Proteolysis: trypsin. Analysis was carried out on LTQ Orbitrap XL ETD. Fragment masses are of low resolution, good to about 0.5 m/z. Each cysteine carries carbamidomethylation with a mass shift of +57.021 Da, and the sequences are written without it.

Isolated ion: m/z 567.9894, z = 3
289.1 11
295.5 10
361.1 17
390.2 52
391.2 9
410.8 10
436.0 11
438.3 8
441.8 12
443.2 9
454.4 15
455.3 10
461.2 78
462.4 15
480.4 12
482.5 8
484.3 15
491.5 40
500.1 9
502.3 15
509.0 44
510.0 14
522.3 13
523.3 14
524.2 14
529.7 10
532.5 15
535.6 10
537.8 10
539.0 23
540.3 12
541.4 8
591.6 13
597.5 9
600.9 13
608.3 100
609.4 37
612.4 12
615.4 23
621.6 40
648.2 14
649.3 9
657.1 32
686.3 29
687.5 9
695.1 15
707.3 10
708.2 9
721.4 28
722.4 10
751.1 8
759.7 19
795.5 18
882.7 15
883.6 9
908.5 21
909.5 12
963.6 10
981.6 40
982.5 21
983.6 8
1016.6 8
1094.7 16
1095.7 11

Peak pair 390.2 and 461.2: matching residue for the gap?
Gap 71.0: alanine (A), residue mass 71.0.

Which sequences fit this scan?
ALESTLAPVVIFATNR, 0.99

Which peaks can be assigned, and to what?
y2 289.1, y3 390.2, y3 M+1 391.2, y7^2+ 410.8, b9^2+ 441.8, y4-18 443.2, y4 461.2, y4 M+1 462.4, b10-18^2+ 482.5, b5-18 484.3, b10^2+ 491.5, b5 502.3, y9^2+ 509.0, y11^2+ 600.9, y5 608.3, y5 M+1 609.4, b6 615.4, b12^2+ 621.6, b13^2+ 657.1, b7 686.3, b7 M+1 687.5, y13^2+ 695.1, y6 721.4, y6 M+1 722.4, y14^2+ 759.7, b10 981.6, b10 M+1 982.5, y9 1016.6, b11 1094.7, b11 M+1 1095.7

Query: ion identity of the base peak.
At m/z 608.3 the ion is y5, which denotes the last 5 residues (FATNR), charge 1+.

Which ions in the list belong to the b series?
b5, b6, b7, b9, b10, b11, b12 and b13.